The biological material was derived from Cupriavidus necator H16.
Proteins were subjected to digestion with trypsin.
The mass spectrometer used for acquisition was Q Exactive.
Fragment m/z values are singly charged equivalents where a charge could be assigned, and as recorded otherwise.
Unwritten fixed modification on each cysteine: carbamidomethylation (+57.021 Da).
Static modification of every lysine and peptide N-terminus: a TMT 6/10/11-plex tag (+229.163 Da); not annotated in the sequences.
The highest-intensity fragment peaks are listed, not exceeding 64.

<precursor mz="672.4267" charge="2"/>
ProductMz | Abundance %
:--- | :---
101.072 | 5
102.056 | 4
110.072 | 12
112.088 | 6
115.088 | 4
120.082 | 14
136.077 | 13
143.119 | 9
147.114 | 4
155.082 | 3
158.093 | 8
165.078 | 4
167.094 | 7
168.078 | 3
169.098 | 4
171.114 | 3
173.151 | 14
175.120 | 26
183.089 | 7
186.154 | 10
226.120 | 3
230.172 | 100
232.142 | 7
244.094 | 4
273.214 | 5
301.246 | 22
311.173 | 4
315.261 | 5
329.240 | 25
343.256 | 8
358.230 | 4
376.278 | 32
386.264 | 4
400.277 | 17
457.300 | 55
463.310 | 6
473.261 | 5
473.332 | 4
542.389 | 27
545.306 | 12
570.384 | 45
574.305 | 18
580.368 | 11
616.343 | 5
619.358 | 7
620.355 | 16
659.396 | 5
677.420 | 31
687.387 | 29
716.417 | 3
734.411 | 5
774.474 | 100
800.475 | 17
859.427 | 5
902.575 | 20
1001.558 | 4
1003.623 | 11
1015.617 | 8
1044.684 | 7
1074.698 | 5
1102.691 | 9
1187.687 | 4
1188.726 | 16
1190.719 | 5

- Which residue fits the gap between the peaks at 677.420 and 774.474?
  Here the gap is 97.054, a match for proline (P) with its residue mass of 97.053.

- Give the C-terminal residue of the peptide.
  K (lysine).

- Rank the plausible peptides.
  VAGLPPGFK (firm)

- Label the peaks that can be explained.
  120.08 (imm F) | 143.12 (int. GL-CO) | 155.08 (int. PG) | 171.11 (int. GL) | 230.17 (cleaved tag) | 301.25 (a1) | 329.24 (b1) | 376.28 (y1) | 400.28 (b2) | 457.30 (b3) | 542.39 (a4) | 570.38 (b4) | 580.37 (y3) | 677.42 (y4) | 774.47 (y5) | 1015.62 (y8)

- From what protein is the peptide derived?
  GMP synthase [glutamine-hydrolyzing] (guaA, Q0KA43), residues 142 to 150.

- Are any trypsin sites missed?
  No.

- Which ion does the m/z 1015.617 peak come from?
  The ion observed at m/z 1015.617 is y8. It represents the last 8 residues (AGLPPGFK), charge 1+.